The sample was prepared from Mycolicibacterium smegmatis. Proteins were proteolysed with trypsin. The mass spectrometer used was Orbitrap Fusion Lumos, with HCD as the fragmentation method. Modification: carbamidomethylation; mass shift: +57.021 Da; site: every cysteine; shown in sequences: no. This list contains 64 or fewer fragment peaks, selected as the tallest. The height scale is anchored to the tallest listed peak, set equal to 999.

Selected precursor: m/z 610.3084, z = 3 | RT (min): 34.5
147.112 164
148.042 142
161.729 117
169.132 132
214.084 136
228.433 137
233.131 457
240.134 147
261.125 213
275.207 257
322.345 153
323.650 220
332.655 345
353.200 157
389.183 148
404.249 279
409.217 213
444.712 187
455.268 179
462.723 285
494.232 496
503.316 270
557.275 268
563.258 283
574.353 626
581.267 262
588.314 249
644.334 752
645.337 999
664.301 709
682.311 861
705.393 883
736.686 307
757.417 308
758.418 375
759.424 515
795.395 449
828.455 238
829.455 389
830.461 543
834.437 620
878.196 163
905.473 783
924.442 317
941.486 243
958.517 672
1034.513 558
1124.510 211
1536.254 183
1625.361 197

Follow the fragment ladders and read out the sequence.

The precursor sits at m/z 610.3084 with charge 3+, so the neutral mass is 1827.903 Da.

For the y series, read from the C-terminus and start from water plus a proton (19.018):
y1 147.112: +128.094 = K
y2 275.207: +128.095 = K
y3 404.249: +129.042 = E
y4 503.316: +99.067 = V
y5 574.353: +71.037 = A
y6 705.393: +131.040 = M
y7 834.437: +129.044 = E
y8 905.473: +71.036 = A
y9 1034.513: +129.040 = E
From the final y ion to the full peptide (MH+): 794.40 = an open gap

b series, read from the N-terminus, beginning at a proton (1.007):
b(n) 494.232: +493.225 = an open gap
b(n) 581.267: +87.035 = S
b(n) 682.311: +101.044 = T
b(n) 795.395: +113.084 = L/I
b(n) 924.442: +129.047 = E
b(n) 1124.510: +200.068 = a gap, perhaps A + E

What the steps support is [493.225 Da]STLEAEMAVEKK; they leave the rest open. Any L could be I.

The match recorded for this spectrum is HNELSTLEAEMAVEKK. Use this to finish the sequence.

- HNEL: calculated 493.228, observed 493.225
Peptide mass: 1827.904 Da (calculated).

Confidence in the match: very high
Ion assignments: 147.11 -> y1 +K; 275.21 -> y2 +K; 404.25 -> y3 +E; 503.32 -> y4 +V; 574.35 -> y5 +A; 705.39 -> y6 +M; 353.20 -> y6(2+); 834.44 -> y7 +E; 905.47 -> y8 +A; 1034.51 -> y9 +E; 494.23 -> b4; 581.27 -> b5 +S; 682.31 -> b6 +T; 795.40 -> b7 +L; 924.44 -> b8 +E; 462.72 -> b8(2+); 1124.51 -> b10 +AE; 563.26 -> b5-H2O; 664.30 -> b6-H2O; 332.66 -> b6-H2O(2+)
Probably mixed in: M[Oxidation]LQALGPDLSR (2+), giving 261.13 -> b2; 389.18 -> b3; 644.33 -> y6; 757.42 -> y7; 828.46 -> y8